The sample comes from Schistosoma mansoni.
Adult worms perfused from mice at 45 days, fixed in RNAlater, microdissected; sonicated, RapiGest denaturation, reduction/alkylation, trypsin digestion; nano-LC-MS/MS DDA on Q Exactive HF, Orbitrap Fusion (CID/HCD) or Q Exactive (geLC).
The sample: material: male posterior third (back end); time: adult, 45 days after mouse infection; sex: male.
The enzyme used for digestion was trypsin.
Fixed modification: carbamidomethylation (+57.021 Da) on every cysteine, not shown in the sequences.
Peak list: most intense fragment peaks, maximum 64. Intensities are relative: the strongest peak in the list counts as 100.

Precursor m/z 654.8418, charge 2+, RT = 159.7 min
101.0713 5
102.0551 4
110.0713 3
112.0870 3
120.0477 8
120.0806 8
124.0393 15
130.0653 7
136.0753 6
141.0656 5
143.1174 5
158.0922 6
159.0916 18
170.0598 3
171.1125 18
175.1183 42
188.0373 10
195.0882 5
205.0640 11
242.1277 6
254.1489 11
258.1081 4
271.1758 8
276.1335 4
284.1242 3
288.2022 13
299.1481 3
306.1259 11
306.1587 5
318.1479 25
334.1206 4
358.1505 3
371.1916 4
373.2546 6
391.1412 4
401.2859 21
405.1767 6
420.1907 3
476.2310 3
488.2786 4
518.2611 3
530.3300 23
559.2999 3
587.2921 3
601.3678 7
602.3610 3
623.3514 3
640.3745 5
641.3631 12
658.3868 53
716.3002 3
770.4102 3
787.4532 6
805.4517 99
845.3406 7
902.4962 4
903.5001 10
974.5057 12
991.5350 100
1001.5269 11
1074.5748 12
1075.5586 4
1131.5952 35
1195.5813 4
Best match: LGM[Oxidation]WFQELLR, firm, 99%
Molecular formula: C61H93N15O15S | Theoretical neutral mass: 1307.6696 Da | Precursor error: -0.4 ppm | Explained intensity: 78% | Bond coverage: 9 of 9 | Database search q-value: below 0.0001 | Protein match: SPARC_Ca_bdg domain-containing protein (A0A3Q0KSU7) | Protein positions: 136-145 | Protein's organism: Schistosoma mansoni | Order not shown by the fragments: none
Assigned peaks:
101.07: Q immonium
102.06: E immonium
112.09: R-NH3 immonium
120.08: F immonium
143.12: a_2
158.09: y_1-NH3
159.09: W immonium
171.11: b_2
175.12: y_1
205.06: GM[Oxidation] internal
254.15: b_3-CH4SO
258.11: QE internal
271.18: y_2-NH3
276.13: FQ internal
288.20: y_2
306.13: M[Oxidation]W-CO internal
318.15: b_3
334.12: M[Oxidation]W internal
371.19: QEL internal
391.14: GM[Oxidation]W internal
401.29: y_3
405.18: FQE internal
518.26: FQEL internal
530.33: y_4
587.29: b_5-CH4SO
640.37: y_5-H2O
641.36: y_5-NH3
658.39: y_5
805.45: y_6
974.51: y_7-NH3
991.54: y_7
1074.57: y_8-CH4SO
1131.60: y_9-CH4SO
1195.58: y_9